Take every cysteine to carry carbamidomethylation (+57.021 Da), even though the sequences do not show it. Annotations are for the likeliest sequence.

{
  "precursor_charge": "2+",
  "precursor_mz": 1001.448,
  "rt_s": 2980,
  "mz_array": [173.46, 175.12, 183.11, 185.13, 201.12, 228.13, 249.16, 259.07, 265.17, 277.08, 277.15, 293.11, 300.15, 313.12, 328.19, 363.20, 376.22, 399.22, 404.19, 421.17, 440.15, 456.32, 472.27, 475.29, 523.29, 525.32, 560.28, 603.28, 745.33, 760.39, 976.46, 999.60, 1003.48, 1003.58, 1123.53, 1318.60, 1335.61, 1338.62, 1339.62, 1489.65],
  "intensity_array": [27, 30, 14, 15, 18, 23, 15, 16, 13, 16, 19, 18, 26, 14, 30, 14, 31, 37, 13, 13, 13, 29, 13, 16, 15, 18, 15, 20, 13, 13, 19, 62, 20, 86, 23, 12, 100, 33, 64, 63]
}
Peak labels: 175.12 y1 | 228.13 b3 | 404.19 y3 | 421.17 int(GAYE) | 440.15 int(YEM[+15.9949]) | 560.28 y5 | 603.28 b6-CH4SO | 760.39 y7 | 976.46 y9 | 1123.53 y10 | 1335.61 y12
Candidates, best first:
1. VGAYEM[+15.9949]PDFSESLGVNDR (strong)
Mods: oxidation on M6
Matched intensity: 27%
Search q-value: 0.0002
Observed mass: 2000.881 Da
Order not fixed by the main ion series: V1-A3, Y4-M6, P7-D8, S10-E11, S12-L13, G14-V15, N16-D17

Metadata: The proteins were cleaved with trypsin. Peptides were fragmented with HCD and the spectra were recorded on Orbitrap Fusion.